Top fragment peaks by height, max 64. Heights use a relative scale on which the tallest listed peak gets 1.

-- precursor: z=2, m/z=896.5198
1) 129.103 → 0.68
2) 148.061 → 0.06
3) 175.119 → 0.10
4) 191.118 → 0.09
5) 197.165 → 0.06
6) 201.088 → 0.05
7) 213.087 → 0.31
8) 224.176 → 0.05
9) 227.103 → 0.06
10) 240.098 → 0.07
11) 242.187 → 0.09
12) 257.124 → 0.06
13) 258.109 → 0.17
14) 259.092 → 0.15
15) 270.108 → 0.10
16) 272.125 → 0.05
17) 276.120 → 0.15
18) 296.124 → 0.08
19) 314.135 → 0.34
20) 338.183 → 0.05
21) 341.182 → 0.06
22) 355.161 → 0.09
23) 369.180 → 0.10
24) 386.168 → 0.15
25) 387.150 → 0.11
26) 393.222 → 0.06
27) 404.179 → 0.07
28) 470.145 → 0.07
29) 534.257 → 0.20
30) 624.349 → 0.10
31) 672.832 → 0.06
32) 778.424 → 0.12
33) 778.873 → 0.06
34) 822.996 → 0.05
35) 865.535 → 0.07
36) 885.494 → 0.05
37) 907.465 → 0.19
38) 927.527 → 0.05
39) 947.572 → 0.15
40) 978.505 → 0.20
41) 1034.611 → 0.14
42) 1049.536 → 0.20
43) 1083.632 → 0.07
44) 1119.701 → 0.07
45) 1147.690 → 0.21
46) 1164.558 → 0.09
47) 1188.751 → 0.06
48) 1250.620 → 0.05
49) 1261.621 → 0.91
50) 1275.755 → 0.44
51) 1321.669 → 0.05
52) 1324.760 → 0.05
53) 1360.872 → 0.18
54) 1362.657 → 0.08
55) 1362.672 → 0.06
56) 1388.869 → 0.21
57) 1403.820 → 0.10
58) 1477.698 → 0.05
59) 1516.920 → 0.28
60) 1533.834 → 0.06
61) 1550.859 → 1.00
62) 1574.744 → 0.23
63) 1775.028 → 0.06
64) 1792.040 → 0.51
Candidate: KLPEQLRPLLSIQQE (prob. 0.99)
Elemental formula: C80H138N22O24
Calculated monoisotopic mass: 1791.0254 Da
Precursor error: -0.2 ppm
Bonds covered: 8 of 14
From protein: Integral membrane protein (SRIMR7_15435, A0ABY3YZU1)
Interpreted peaks:
y1	148.061
b2-H2O	224.176
b2	242.187
y2-H2O	258.109
y2-NH3	259.092
y2	276.120
int. PEQ	355.161
y3-H2O	386.168
y3-NH3	387.150
y3	404.179
int. PEQLR	624.349
b14++	822.996
b7	865.535
y8	927.527
y9	1083.632
b10	1188.751
y11	1324.760
a12	1360.872
b12	1388.869
b13	1516.920
y13-NH3	1533.834
y13	1550.859
parent	1792.040

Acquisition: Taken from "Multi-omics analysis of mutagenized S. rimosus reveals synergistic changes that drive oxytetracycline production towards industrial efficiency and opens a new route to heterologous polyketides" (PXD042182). Sample source (organism): Streptomyces rimosus subsp. rimosus. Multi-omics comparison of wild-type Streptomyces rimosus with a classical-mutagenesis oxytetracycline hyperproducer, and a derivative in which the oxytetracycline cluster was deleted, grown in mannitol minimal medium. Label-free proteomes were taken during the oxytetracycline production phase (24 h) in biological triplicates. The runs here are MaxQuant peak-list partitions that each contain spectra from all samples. Sample conditions: material: cells. Digestion enzyme: trypsin. Tandem mass spectra were obtained on Q Exactive HF. Fragment m/z values are singly charged equivalents where a charge could be assigned, and as recorded otherwise.